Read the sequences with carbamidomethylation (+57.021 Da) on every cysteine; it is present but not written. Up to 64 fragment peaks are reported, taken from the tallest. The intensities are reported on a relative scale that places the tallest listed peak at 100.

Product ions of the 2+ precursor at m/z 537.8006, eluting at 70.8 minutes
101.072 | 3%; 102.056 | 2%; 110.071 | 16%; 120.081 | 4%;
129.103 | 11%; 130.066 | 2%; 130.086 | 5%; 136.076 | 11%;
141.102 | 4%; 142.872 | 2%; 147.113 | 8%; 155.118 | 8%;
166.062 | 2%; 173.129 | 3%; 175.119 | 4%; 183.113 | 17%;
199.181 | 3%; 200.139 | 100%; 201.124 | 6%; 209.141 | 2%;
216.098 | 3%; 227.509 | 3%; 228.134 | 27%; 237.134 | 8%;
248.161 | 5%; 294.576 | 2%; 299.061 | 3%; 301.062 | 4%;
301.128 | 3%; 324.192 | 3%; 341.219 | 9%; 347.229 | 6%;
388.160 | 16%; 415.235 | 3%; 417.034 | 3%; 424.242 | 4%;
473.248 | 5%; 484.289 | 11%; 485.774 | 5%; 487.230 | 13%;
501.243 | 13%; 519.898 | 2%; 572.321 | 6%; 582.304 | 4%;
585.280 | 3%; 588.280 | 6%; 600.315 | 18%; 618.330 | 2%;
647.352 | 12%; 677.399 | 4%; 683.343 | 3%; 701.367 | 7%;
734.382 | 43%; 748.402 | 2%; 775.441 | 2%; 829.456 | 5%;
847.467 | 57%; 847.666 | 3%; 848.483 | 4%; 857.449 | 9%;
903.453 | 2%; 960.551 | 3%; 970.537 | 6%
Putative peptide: NLLSYHVTK
How sure: very high, 99%
Modified residues: none
Chemical formula: C49H79N13O14
Calculated monoisotopic mass: 1073.5869 Da
Intensity explained: 74%
Bond coverage: 8 of 8
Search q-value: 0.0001
Taxon: Saccharomyces cerevisiae
Neutral mass: 1073.587 Da
Order taken from the database: none
Peak annotations:
110.071,imm. H
129.103,y1-H2O
130.086,y1-NH3
136.076,imm. Y
147.113,y1
173.129,int(LS-CO)
183.113,int(LS-H2O)
200.139,a2
201.124,int(LS)
209.141,int(HV-CO)
228.134,b2
237.134,int(HV)
248.161,y2
301.128,int(YH)
324.192,b3-NH3
341.219,b3
347.229,y3
388.160,int(SYH)
415.235,y7-H2O^2+
424.242,y7^2+
484.289,y4
487.230,int(SYHV)
501.243,int(LSYH)
647.352,y5
734.382,y6
829.456,y7-H2O
847.467,y7
960.551,y8

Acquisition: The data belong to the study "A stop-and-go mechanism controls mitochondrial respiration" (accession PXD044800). Material from Saccharomyces cerevisiae was analysed. Sample details: material: mitochondria. The digesting enzyme was trypsin. Source instrument: Orbitrap Exploris 480.